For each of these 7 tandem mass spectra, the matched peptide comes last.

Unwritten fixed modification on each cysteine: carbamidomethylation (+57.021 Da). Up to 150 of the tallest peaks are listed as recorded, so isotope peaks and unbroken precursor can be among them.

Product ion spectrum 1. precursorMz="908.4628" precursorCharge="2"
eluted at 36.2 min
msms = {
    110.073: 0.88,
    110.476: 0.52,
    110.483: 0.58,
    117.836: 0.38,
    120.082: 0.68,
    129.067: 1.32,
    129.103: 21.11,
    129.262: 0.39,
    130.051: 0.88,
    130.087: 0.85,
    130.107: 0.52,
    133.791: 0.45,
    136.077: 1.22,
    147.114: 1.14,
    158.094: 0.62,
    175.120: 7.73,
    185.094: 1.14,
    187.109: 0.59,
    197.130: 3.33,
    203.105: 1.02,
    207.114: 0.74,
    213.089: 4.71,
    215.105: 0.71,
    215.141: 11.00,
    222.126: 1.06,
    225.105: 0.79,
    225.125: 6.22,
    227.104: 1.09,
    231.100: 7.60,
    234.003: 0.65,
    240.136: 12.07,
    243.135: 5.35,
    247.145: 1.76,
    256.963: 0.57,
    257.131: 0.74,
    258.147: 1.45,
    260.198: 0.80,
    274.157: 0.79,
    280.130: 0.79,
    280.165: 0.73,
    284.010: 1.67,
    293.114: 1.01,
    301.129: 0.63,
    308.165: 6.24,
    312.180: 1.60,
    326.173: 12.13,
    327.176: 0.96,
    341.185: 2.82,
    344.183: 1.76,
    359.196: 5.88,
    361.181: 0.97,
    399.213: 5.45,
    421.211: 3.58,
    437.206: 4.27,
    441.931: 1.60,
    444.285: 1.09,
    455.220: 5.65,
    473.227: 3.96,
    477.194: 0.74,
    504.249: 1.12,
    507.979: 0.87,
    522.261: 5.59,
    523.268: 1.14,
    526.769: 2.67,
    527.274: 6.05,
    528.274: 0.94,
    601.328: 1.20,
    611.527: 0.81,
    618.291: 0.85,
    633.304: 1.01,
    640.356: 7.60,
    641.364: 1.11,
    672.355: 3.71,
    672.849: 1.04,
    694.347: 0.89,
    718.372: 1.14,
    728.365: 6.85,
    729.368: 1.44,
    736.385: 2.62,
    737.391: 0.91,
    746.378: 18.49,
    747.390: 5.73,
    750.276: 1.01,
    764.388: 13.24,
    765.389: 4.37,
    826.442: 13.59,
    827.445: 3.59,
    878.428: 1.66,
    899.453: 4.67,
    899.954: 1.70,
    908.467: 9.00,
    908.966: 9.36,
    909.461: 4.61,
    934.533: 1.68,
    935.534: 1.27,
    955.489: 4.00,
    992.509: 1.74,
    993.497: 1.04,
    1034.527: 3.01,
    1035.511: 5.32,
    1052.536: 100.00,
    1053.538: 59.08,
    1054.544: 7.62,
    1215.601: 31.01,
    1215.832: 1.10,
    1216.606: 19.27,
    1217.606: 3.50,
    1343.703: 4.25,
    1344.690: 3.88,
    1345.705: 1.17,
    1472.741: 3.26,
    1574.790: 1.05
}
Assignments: 175.12: y1 +R; 312.18: y2 +H; 399.21: y3 +S; 527.27: y4 +Q; 640.36: y5 +L; 826.44: y6 +W; 955.49: y7 +E; 1052.54: y8 +P; 526.77: y8²⁺; 1215.60: y9 +Y; 1343.70: y10 +K; 672.36: y10²⁺; 1472.74: y11 +E; 243.14: b2 +EI; 344.18: b3 +T; 473.23: b4 +E; 601.33: b5 +K; 764.39: b6 +Y; 158.09: y1-NH3; 1034.53: y8-H2O; 1035.51: y8-NH3; 728.37: y11-NH3²⁺; 225.13: b2-H2O; 326.17: b3-H2O; 455.22: b4-H2O; 746.38: b6-H2O; 215.14: a2; 899.45: precursor-H2O²⁺; 908.47: precursor²⁺; 203.11: int(TE-CO); 213.09: int(TE-H2O); 227.10: int(PE); 231.10: int(TE); 240.14: int(EK-H2O); 258.15: int(EK); 341.19: int(TEK-H2O); 359.20: int(TEK); 421.21: int(EKY); 522.26: int(TEKY); 110.07: H immonium; 136.08: Y immonium; 327.18: b3-H2O+i; 523.27: int(TEKY)+i; 528.27: y4+i; 641.36: y5+i; 765.39: b6+i; 827.45: y6+i; 899.95: precursor-H2O²⁺+i; 908.97: precursor²⁺+i; 909.46: precursor²⁺+2i; 1053.54: y8+i; 1054.54: y8+2i; 1216.61: y9+i; 1217.61: y9+2i
Proposed sequence: EITEKYPEWLQSHR (0.99)
Chemical formula: C82H122N22O25
Explained intensity: 83%
From protein: Peroxisomal biogenesis factor 19 (PEX19, P40855)
Residues whose order the peaks leave open: E1-I2

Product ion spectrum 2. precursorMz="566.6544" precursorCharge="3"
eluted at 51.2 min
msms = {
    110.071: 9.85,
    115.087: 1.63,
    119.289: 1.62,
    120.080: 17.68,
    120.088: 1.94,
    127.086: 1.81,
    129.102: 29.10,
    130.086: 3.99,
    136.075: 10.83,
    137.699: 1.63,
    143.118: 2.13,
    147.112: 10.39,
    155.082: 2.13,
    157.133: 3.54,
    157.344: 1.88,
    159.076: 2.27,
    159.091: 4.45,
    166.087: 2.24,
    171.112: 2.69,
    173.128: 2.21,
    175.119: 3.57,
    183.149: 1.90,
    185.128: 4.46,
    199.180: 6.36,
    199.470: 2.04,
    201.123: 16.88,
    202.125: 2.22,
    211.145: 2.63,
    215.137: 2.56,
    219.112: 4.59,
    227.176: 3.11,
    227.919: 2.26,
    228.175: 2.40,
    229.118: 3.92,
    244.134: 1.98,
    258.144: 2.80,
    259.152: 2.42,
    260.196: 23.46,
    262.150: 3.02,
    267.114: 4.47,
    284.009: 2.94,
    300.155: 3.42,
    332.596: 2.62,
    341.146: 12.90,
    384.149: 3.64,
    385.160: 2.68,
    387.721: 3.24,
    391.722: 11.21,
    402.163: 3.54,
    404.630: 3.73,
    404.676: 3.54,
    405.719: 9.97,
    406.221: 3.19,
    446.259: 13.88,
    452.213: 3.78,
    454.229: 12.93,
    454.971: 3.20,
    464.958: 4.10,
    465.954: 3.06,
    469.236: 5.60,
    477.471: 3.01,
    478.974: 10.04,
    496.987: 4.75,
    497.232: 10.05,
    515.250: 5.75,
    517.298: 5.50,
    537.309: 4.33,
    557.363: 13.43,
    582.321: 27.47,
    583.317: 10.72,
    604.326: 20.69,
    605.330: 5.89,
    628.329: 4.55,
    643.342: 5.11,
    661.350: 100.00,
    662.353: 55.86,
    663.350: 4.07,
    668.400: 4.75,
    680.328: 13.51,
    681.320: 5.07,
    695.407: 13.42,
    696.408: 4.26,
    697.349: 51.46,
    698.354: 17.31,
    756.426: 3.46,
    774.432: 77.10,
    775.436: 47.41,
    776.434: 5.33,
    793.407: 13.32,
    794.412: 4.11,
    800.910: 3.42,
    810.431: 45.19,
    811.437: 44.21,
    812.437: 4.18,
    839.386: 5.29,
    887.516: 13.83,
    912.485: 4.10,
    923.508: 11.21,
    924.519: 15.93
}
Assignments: 147.11: y1 +K; 260.20: y2 +L; 446.26: y4 +GE; 517.30: y5 +A; 259.15: y5²⁺; 604.33: y6 +S; 661.35: y7 +G; 774.43: y8 +L; 387.72: y8²⁺; 887.52: y9 +L; 229.12: b2 +DI; 697.35: b6; 810.43: b7 +L; 405.72: b7²⁺; 923.51: b8 +L; 129.10: y1-H2O; 130.09: y1-NH3; 643.34: y7-H2O; 756.43: y8-H2O; 680.33: b6-NH3; 793.41: b7-NH3; 582.32: b11-NH3²⁺; 201.12: a2; 143.12: int(LG-CO); 159.08: int(SA); 171.11: int(LG); 199.18: int(LL-CO); 227.18: int(LL); 258.14: int(LGS); 300.16: int(GEL); 341.15: int(PEN); 454.23: int(PENL); 469.24: int(KPEN); 202.13: a2+i; 406.22: b7²⁺+i; 605.33: y6+i; 662.35: y7+i; 663.35: y7+2i; 698.35: b6+i; 775.44: y8+i; 776.43: y8+2i; 794.41: b7-NH3+i; 811.44: b7+i; 812.44: b7+2i; 924.52: b8+i
Proposed sequence: DIKPENLLLGSAGELK selected as M+1 (0.90)
Chemical formula: C75H129N19O25
Explained intensity: 75%
From protein: Aurora kinase A (AURKA, O14965)
Residues whose order the peaks leave open: D1-I2, K3-N6, G13-E14

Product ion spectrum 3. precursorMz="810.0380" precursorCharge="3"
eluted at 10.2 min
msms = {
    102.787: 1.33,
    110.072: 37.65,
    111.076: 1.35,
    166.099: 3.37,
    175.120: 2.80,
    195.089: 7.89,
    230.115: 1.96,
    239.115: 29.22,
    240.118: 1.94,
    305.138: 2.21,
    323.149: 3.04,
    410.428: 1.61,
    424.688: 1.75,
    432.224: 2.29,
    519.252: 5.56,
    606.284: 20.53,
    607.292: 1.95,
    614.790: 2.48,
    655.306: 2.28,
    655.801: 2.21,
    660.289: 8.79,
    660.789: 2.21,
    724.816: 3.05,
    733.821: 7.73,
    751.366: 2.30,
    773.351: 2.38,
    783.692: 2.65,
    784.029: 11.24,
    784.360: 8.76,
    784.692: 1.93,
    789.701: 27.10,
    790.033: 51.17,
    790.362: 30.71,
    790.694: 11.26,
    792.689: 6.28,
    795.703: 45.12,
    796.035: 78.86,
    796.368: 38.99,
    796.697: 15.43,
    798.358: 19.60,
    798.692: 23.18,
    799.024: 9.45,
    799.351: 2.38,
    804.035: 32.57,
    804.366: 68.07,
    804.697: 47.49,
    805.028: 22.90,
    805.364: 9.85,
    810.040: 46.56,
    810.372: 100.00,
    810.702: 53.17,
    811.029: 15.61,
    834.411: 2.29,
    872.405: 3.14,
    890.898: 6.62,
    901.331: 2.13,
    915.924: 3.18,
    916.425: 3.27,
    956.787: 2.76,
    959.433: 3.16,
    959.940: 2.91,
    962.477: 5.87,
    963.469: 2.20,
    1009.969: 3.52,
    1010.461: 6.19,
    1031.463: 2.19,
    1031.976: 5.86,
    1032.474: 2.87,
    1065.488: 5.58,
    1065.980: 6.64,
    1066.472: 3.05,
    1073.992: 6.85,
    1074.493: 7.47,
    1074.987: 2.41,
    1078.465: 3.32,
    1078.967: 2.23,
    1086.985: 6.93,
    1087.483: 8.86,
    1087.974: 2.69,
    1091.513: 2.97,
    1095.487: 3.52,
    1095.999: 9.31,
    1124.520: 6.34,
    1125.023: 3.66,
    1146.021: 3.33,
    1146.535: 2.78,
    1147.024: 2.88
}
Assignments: 175.12: y1 +R; 432.22: y4 +AGE; 519.25: y5 +S; 606.28: y6 +S; 962.48: y9 +Q(deam)AR; 1091.51: y10 +E; 614.79: y11²⁺ +H; 1031.46: y21²⁺; 1095.49: y22²⁺ +Q; 1146.02: y23²⁺ +T; 239.12: b2 +HT; 733.82: b15²⁺; 1086.99: y22-NH3²⁺; 660.29: b14-H2O²⁺; 724.82: b15-H2O²⁺; 804.04: precursor-H2O³⁺; 804.37: precursor-NH3³⁺; 810.04: precursor³⁺; 230.12: int(TQ); 110.07: H immonium; 111.08: H immonium+i; 240.12: b2+i; 607.29: y6+i; 660.79: b14-H2O²⁺+i; 804.70: precursor-NH3³⁺+i; 805.03: precursor-NH3³⁺+2i; 805.36: precursor-NH3³⁺+3i; 810.37: precursor³⁺+i; 810.70: precursor³⁺+2i; 1087.48: y22-NH3²⁺+i
Proposed sequence: HTQTSSGGQAASSHEQ(deam)ARSSAGER (0.85) / HTQTSSGGQAASSHEQAR(cit)SSAGER (0.05)
Chemical formula: C93H150N36O41
Explained intensity: 50%
From protein: Filaggrin (FLG, P20930)
Residues whose order the peaks leave open: T4-S13, Q16-R18, A21-E23

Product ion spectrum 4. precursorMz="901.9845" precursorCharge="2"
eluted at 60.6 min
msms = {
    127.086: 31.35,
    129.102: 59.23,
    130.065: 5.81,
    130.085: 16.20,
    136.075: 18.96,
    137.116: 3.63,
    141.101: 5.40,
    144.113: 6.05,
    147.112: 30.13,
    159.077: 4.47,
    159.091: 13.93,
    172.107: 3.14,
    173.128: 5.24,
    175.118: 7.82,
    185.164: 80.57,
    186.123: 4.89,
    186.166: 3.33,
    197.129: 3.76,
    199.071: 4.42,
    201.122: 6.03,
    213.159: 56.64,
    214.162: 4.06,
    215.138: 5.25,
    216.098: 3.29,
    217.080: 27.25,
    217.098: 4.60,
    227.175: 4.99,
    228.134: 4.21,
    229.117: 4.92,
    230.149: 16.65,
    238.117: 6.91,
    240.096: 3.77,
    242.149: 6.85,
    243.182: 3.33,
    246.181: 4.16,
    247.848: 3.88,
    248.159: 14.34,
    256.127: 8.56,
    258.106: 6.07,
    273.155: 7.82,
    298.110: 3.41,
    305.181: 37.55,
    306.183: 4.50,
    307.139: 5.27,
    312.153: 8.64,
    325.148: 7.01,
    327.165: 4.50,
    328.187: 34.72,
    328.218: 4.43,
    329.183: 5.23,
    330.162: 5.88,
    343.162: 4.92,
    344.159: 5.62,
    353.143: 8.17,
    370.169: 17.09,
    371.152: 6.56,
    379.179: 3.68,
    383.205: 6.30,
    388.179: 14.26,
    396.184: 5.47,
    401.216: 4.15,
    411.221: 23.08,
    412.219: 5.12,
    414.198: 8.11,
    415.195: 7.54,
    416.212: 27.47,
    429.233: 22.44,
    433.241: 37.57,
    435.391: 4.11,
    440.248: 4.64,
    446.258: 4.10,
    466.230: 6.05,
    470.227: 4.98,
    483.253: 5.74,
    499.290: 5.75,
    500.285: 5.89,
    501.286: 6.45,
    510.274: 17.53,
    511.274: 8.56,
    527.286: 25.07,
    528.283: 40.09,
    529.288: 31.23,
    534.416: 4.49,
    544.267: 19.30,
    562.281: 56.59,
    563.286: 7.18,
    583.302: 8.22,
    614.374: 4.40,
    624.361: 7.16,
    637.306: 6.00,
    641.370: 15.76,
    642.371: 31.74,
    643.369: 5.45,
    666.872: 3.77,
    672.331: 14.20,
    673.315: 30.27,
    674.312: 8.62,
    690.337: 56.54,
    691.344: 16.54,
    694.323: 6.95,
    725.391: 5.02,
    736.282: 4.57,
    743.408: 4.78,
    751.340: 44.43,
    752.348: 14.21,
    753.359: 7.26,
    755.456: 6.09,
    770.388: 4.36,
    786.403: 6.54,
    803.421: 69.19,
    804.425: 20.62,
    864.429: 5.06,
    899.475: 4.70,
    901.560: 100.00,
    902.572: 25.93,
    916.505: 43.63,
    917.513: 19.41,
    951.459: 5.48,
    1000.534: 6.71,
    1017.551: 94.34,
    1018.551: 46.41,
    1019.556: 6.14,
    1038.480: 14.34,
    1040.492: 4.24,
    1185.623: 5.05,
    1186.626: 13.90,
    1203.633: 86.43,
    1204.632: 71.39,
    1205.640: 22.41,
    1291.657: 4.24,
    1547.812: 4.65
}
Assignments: 147.11: y1 +K; 248.16: y2 +T; 305.18: y3 +G; 433.24: y4 +Q; 562.28: y5 +E; 690.34: y6 +Q; 803.42: y7 +L; 916.51: y8 +L; 1017.55: y9 +T; 1203.63: y10 +W; 213.16: b2 +VL; 328.19: b3 +D; 429.23: b4 +T; 786.40: b6 +K(carb)W; 1000.53: b8 +TL; 129.10: y1-H2O; 130.09: y1-NH3; 230.15: y2-H2O; 416.21: y4-NH3; 544.27: y5-H2O; 672.33: y6-H2O; 673.32: y6-NH3; 899.48: y8-NH3; 1185.62: y10-H2O; 411.22: b4-H2O; 583.30: b5-NH3; 185.16: a2; 159.08: int(GT); 197.13: int(TL-H2O); 199.07: int(DT-H2O); 201.12: int(LD-CO); 215.14: int(TL); 217.08: int(DT); 227.18: int(LL); 229.12: int(LD); 240.10: int(QE-H2O); 242.15: int(LQ); 258.11: int(QE); 273.16: int(TK(carb)); 312.15: int(LDT-H2O); 330.16: int(LDT); 370.17: int(DTK(carb)-H2O); 383.21: int(WTL-H2O); 388.18: int(DTK(carb)); 401.22: int(WTL); 159.09: W immonium; 186.17: a2+i; 214.16: b2+i; 306.18: y3+i; 563.29: y5+i; 674.31: y6-NH3+i; 691.34: y6+i; 804.43: y7+i; 917.51: y8+i; 1018.55: y9+i; 1019.56: y9+2i; 1204.63: y10+i; 1205.64: y10+2i
Proposed sequence: VLDTK(carb)WTLLQEQGTK (0.99)
Chemical formula: C80H131N21O26
Explained intensity: 64%
Residues whose order the peaks leave open: V1-L2

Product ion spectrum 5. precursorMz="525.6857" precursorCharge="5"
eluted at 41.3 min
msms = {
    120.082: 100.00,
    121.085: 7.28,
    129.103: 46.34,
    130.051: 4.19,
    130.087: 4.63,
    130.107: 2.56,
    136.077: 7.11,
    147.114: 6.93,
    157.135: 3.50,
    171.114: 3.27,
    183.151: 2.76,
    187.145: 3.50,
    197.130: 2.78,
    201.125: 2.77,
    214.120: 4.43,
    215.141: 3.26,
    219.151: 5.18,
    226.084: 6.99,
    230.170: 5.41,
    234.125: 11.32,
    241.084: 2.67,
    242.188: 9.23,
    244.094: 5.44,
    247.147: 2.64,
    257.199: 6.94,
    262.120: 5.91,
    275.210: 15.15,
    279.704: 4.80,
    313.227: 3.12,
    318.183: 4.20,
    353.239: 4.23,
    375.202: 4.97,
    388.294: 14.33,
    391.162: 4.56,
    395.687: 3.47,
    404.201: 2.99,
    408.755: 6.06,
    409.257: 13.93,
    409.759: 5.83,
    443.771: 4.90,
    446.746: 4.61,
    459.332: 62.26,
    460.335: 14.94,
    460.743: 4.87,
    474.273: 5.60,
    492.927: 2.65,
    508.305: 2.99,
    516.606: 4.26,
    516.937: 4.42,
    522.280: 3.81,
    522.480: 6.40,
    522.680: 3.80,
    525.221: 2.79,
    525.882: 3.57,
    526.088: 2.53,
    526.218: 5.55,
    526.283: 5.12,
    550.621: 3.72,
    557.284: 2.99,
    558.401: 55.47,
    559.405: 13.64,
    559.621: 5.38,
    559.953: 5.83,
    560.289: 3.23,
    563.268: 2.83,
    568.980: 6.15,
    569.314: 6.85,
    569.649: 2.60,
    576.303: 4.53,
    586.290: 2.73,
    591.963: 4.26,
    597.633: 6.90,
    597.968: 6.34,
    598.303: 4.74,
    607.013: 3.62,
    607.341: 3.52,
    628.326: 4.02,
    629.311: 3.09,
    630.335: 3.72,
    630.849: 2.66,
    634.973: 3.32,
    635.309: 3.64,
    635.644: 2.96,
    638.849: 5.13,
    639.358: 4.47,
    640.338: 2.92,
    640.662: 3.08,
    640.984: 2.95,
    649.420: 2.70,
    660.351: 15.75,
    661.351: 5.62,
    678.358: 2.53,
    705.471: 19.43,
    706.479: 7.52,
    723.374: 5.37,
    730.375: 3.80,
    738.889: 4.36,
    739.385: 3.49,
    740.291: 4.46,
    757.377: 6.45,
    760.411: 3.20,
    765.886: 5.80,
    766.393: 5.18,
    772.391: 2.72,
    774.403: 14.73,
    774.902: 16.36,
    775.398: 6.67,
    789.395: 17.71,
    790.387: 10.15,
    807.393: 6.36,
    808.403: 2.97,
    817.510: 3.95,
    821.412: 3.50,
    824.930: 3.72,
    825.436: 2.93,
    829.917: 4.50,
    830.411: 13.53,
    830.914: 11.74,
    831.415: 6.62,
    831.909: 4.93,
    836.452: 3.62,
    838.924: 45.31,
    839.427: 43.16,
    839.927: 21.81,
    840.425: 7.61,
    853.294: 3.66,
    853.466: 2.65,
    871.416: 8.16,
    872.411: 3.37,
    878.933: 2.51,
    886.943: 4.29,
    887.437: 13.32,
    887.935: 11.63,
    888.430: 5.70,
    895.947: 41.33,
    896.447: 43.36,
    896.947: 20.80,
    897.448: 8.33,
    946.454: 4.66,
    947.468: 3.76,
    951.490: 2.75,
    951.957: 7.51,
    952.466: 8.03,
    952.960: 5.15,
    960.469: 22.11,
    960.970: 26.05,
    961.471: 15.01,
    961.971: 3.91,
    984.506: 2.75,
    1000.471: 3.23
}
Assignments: 147.11: y1 +K; 275.21: y2 +K; 388.29: y3 +L; 459.33: y4 +A; 230.17: y4²⁺; 558.40: y5 +V; 279.70: y5²⁺; 705.47: y6 +F; 353.24: y6²⁺; 171.11: b1 +(ac)-K; 738.89: b12²⁺; 492.93: b12³⁺; 774.40: b13²⁺ +A; 516.61: b13³⁺; 838.92: b14²⁺ +E; 559.62: b14³⁺; 895.95: b15²⁺ +N; 597.63: b15³⁺; 960.47: b16²⁺ +E; 640.66: b16³⁺; 129.10: y1-H2O; 130.09: y1-NH3; 257.20: y2-H2O; 408.76: y7-H2O²⁺; 730.38: b12-NH3²⁺; 765.89: b13-NH3²⁺; 829.92: b14-H2O²⁺; 830.41: b14-NH3²⁺; 886.94: b15-H2O²⁺; 887.44: b15-NH3²⁺; 951.96: b16-NH3²⁺; 522.28: precursor-NH3⁵⁺; 201.13: int(SL); 219.15: int(FV-CO); 226.08: int(EN-H2O); 242.19: int(LK); 244.09: int(EN); 247.15: int(FV); 313.23: int(ALK); 318.18: int(FVA); 391.16: int(NEF); 120.08: F immonium; 136.08: Y immonium; 121.09: F immonium+i; 130.11: y1-H2O+i; 460.34: y4+i; 516.94: b13³⁺+i; 522.48: precursor-NH3⁵⁺+i; 522.68: precursor-NH3⁵⁺+2i; 559.41: y5+i; 559.95: b14³⁺+i; 560.29: b14³⁺+2i; 597.97: b15³⁺+i; 598.30: b15³⁺+2i; 706.48: y6+i; 739.39: b12²⁺+i; 766.39: b13-NH3²⁺+i; 774.90: b13²⁺+i; 775.40: b13²⁺+2i; 830.91: b14-NH3²⁺+i; 831.42: b14-NH3²⁺+2i; 831.91: b14-NH3²⁺+3i; 839.43: b14²⁺+i; 839.93: b14²⁺+2i; 840.43: b14²⁺+3i; 887.94: b15-NH3²⁺+i; 888.43: b15-NH3²⁺+2i; 896.45: b15²⁺+i; 896.95: b15²⁺+2i; 897.45: b15²⁺+3i; 952.47: b16-NH3²⁺+i; 952.96: b16-NH3²⁺+2i; 960.97: b16²⁺+i; 961.47: b16²⁺+2i; 961.97: b16²⁺+3i
Proposed sequence: (ac)-KKYEEEVSLRATAENEFVALKK (0.90)
Chemical formula: C117H190N30O38
Explained intensity: 74%
Residues whose order the peaks leave open: K2-T12

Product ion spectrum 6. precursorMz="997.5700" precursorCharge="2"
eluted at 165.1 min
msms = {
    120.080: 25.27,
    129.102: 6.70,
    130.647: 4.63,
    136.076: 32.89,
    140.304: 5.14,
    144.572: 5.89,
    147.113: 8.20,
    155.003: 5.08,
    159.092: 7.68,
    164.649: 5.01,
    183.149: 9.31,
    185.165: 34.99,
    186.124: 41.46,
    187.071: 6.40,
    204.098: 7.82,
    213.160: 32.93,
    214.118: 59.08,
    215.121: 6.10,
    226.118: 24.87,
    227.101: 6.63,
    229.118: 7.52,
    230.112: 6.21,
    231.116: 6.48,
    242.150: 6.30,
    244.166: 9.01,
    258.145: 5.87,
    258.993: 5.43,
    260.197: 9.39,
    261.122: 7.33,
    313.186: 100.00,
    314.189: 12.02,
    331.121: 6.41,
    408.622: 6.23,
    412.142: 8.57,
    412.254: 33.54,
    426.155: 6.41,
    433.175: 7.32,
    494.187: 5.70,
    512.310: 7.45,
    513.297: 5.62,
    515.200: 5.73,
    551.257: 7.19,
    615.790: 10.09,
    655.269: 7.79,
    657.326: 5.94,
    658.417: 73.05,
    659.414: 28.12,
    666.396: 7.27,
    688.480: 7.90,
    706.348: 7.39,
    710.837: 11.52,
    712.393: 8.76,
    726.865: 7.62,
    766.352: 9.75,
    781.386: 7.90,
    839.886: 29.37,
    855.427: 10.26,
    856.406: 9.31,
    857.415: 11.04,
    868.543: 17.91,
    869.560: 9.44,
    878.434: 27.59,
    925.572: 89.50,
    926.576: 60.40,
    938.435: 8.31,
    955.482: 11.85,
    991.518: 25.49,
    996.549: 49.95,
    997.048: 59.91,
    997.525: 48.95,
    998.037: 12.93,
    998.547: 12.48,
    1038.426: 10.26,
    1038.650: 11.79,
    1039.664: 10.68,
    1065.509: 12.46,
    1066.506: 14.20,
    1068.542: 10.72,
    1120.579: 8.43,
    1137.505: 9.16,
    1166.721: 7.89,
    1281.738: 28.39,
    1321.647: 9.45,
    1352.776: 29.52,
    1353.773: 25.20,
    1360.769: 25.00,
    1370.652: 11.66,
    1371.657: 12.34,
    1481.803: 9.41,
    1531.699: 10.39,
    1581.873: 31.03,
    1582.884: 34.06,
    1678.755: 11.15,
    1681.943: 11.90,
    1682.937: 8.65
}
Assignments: 147.11: y1 +K; 260.20: y2 +I; 658.42: y6; 868.54: y8 +PL; 925.57: y9 +G; 1038.65: y10 +I; 1166.72: y11 +Q; 1281.74: y12 +D; 1352.78: y13 +A; 1581.87: y15 +TQ; 214.12: b2 +NV; 313.19: b3 +V; 412.25: b4 +V; 513.30: b5 +T; 712.39: b7 +QA; 955.48: b9 +DQ; 129.10: y1-H2O; 186.12: a2; 187.07: int(AD); 230.11: int(TQ); 242.15: int(QI); 512.31: int(PSTLI); 215.12: b2+i; 314.19: b3+i; 926.58: y9+i; 1353.77: y13+i; 1582.88: y15+i
Proposed sequence: NVVVTQADQIGPLPSTLIK selected as M+1 (0.90)
Chemical formula: C89H153N23O28
Explained intensity: 45%
From protein: Thioredoxin domain-containing protein 15 (TXNDC15, Q96J42)
Residues whose order the peaks leave open: N1-V2, P12-L13, P14-L17

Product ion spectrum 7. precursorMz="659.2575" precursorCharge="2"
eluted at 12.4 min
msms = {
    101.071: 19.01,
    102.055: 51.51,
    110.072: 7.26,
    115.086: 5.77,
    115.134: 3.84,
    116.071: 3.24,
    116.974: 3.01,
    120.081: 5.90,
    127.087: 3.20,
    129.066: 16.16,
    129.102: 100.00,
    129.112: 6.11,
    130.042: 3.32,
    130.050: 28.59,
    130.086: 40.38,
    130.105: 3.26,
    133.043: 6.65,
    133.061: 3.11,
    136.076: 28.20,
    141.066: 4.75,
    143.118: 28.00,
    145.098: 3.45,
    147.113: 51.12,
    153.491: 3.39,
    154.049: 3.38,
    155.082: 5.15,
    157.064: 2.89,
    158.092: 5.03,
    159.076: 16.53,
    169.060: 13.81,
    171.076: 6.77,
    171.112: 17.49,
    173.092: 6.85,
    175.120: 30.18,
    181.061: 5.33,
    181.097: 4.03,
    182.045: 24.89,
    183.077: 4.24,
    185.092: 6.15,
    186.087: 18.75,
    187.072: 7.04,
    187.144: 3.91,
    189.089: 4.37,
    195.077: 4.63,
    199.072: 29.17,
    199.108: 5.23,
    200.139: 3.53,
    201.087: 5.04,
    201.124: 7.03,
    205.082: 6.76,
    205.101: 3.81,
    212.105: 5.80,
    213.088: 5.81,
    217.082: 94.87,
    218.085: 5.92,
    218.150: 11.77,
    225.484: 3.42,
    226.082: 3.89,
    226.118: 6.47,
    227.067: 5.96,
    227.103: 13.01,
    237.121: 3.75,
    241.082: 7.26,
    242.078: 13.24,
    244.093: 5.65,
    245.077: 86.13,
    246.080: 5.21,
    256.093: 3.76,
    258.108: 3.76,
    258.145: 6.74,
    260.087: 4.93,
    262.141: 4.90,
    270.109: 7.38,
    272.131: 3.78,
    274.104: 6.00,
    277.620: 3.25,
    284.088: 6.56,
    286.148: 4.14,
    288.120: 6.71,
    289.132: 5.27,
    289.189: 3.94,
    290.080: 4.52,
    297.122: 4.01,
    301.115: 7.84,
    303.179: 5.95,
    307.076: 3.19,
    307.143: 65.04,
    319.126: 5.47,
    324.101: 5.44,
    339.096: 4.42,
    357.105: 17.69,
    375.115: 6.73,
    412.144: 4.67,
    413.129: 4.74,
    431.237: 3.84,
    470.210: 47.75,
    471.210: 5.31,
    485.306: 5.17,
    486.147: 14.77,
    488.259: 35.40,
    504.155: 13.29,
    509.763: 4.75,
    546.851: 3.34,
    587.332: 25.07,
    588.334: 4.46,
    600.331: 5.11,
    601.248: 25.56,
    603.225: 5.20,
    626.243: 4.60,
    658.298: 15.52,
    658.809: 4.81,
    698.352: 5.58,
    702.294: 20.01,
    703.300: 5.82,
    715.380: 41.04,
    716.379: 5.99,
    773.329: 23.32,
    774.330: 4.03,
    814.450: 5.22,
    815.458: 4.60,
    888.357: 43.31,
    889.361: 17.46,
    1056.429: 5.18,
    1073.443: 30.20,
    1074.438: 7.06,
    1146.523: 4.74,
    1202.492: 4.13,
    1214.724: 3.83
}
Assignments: 147.11: y1 +K; 307.14: y2 +C; 470.21: y3 +Y; 601.25: y4 +M; 702.29: y5 +T; 773.33: y6 +A; 888.36: y7 +D; 1073.44: y9 +GQ; 1202.49: y10 +E; 245.08: b2 +N(deam)E; 129.10: y1-H2O; 130.09: y1-NH3; 289.13: y2-H2O; 227.07: b2-H2O; 284.09: b3-H2O; 412.14: b4-H2O; 413.13: b4-NH3; 217.08: a2; 274.10: a3; 270.11: int(DAT-H2O); 288.12: int(DAT); 301.12: int(GQD); 101.07: Q immonium; 102.06: E immonium; 133.04: C(cam) immonium; 136.08: Y immonium; 218.09: a2+i; 246.08: b2+i; 471.21: y3+i; 703.30: y5+i; 774.33: y6+i; 889.36: y7+i; 1074.44: y9+i
Proposed sequence: N(deam)EGQDATMYCK (0.95) / NEGQ(deam)DATMYCK (0.05)
Chemical formula: C52H80N14O22S2
Explained intensity: 52%
From protein: Neuroplastin (NPTN, Q9Y639)
Residues whose order the peaks leave open: G3-Q4

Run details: Species of origin: Homo sapiens. The proteins had been digested by trypsin. For these spectra the fragmentation method was HCD.